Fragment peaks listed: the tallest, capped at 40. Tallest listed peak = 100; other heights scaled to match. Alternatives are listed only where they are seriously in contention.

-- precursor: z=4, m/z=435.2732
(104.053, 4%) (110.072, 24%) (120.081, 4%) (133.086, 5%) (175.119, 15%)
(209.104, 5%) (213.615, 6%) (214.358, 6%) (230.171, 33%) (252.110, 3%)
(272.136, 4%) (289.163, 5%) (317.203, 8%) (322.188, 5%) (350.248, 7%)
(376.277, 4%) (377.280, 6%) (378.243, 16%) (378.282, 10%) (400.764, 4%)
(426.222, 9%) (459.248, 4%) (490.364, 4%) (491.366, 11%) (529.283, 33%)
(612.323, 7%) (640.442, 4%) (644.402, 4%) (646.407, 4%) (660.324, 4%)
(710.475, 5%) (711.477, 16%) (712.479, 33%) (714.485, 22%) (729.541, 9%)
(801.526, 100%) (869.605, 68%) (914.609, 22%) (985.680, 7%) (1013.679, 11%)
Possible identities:
1. (tmt)-VK(tmt)DLVLSVHNR, 0.99
Modifications: a TMT 6/10/11-plex tag on the N-terminus and a TMT 6/10/11-plex tag on K2; Molecular formula: C72[13C]8H138N20[15N]2O20; Monoisotopic mass: 1737.0667 Da; Precursor mass error: -1.7 ppm; Matched intensity: 44%; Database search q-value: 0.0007; Source protein: Spliceosome associated factor 3, U4/U6 recycling protein (SART3, Q15020); Location: 360-370; Residues whose order the peaks leave open: V1-D3, S7-V8
Identified fragments:
110.07	Imm-H
175.12	y1
213.62	y3(2+)
230.17	intact tag
272.14	y2-NH3
289.16	y2
426.22	y3
612.32	y5
801.53	b3
914.61	b4
985.68	a5
1013.68	b5

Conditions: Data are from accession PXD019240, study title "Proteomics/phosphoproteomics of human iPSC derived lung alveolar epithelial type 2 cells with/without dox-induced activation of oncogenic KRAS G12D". This sample is of Homo sapiens origin. Recorded for this sample: strain: iPSC line with NKX2-1 GFP and SFTPC tdTomato reporters; material: iPSC-derived alveolar epithelial type 2 cells; genotype: doxycycline-inducible KRAS G12D in AAVS1; extract: whole proteome; tmt mix: doxycycline vs vehicle. Enzyme: trypsin. Mass spectrometer used: Q Exactive HF-X. Note that fragments of known charge are reported as if singly charged.